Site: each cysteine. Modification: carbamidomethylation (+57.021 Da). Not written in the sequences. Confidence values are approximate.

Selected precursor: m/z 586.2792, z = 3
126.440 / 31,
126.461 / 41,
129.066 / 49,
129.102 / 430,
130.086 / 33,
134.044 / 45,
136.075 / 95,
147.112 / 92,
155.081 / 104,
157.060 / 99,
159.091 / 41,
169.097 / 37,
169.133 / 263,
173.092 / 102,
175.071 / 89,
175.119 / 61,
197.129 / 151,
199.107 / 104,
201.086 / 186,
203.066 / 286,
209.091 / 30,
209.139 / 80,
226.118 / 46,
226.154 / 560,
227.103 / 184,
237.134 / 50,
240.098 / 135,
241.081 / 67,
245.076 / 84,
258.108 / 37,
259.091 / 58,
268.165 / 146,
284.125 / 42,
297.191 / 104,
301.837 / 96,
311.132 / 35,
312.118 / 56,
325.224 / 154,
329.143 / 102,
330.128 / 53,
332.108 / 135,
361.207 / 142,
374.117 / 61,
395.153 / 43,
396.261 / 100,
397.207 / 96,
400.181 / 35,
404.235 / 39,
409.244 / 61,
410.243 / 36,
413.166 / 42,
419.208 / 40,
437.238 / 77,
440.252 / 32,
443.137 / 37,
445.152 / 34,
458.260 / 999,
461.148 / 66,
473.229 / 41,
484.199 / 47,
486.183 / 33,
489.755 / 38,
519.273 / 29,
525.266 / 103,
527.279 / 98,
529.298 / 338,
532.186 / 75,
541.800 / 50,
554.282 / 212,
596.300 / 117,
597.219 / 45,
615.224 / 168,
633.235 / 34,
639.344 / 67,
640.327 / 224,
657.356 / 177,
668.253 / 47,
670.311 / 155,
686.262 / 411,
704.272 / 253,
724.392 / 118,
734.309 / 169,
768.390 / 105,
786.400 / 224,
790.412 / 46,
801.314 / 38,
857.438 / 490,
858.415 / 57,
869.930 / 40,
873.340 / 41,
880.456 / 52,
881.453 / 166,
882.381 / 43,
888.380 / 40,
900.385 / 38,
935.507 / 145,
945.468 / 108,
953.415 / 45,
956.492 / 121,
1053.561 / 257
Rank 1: SDEEATAPVAEQAPKVD (prob. 99%)
Mods: none; Chemical formula: C73H117N19O31; Theoretical neutral mass: 1755.8163 Da; Precursor mass error: -0.3 ppm; Intensity explained: 71%; Bonds covered: 14 of 16; Order taken from the database: S1-D2, K15-V16
Interpreted peaks:
| m/z | ion |
|---|---|
| 134.044 | y1 |
| 361.207 | y3 |
| 458.260 | y4 |
| 529.298 | y5 |
| 657.356 | y6 |
| 786.400 | y7 |
| 857.438 | y8 |
| 956.492 | y9 |
| 1053.561 | y10 |
| 527.279 | y10++ |
| 203.066 | b2 |
| 332.108 | b3 |
| 461.148 | b4 |
| 532.186 | b5 |
| 633.235 | b6 |
| 704.272 | b7 |
| 801.314 | b8 |
| 900.385 | b9 |
| 440.252 | y4-H2O |
| 639.344 | y6-H2O |
| 640.327 | y6-NH3 |
| 768.390 | y7-H2O |
| 554.282 | y11-NH3++ |
| 443.137 | b4-H2O |
| 615.224 | b6-H2O |
| 686.262 | b7-H2O |
| 882.381 | b9-H2O |
| 953.415 | b10-H2O |
| 175.071 | a2 |
| 155.081 | int(AT-H2O) |
| 169.097 | int(AP) |
| 169.133 | int(PV-CO) |
| 173.092 | int(AT) |
| 197.129 | int(PV) |
| 201.086 | int(EA) |
| 226.154 | int(PK) |
| 240.098 | int(EQ-H2O) |
| 241.081 | int(EE-H2O) |
| 245.076 | int(DE) |
| 258.108 | int(EQ) |
| 259.091 | int(EE) |
| 268.165 | int(APV) |
| 297.191 | int(APK) |
| 311.132 | int(AEQ-H2O) |
| 312.118 | int(EEA-H2O) |
| 325.224 | int(PKV) |
| 329.143 | int(AEQ) |
| 330.128 | int(EEA) |
| 374.117 | int(DEE) |
| 396.261 | int(APKV) |
| 397.207 | int(PVAE) |
| 400.181 | int(AEQA) |
| 445.152 | int(DEEA) |
| 525.266 | int(PVAEQ) |
| 596.300 | int(PVAEQA) |

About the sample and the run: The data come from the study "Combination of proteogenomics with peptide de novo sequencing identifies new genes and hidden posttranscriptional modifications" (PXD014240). The material is from Sordaria macrospora. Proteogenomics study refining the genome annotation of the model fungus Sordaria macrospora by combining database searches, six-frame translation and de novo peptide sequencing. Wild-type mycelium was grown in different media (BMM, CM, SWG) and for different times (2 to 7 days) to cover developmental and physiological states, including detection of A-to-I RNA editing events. Sample details: strain: R19027 (wild type); genotype: wild type; genome: PRJNA391581; material: mycelium; time: 7 days; medium: BMM liquid medium; method: trypsin digestion, pH 8. Enzyme: trypsin.